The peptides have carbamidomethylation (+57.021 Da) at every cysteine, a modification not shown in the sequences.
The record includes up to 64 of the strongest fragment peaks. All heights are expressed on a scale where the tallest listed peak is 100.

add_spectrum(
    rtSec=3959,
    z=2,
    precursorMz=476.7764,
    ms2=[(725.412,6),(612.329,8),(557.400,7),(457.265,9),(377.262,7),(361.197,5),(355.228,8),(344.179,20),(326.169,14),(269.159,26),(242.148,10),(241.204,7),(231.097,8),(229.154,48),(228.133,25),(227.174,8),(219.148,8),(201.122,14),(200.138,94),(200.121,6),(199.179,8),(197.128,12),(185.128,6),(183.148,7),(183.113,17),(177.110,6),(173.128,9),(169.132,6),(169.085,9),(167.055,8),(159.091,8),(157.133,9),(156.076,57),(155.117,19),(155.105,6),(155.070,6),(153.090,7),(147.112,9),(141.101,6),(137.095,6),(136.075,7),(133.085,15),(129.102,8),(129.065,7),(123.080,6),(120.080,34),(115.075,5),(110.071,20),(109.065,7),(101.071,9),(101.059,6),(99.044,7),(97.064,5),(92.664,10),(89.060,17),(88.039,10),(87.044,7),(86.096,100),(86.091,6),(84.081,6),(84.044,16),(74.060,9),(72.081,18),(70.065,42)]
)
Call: NIITEIIH [0.90]
Modified residues: none
Molecular formula: C43H73N11O13
Precursor mass error: -0.7 ppm
Explained intensity: 43%
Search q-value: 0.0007
Protein: BPI fold-containing family B member 1 (BPIFB1, Q8TDL5)
Observed mass: 951.538 Da
Residues the ladder does not order: N1-I2, T4-I6
Matched peaks:
- imm L/I, 86.10
- a2, 200.14
- y1, 156.08
- y2, 269.16
- b2, 228.13
- imm H, 110.07
- int ITE, 344.18
- imm E-H2O, 84.04
- int ITE-H2O, 326.17
- imm T, 74.06
- int IITE, 457.27
- y5, 612.33
- y6, 725.41

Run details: Organism of origin: Homo sapiens. Sample conditions: material: saliva. Enzyme: trypsin. Spectra were recorded on Q Exactive using HCD fragmentation.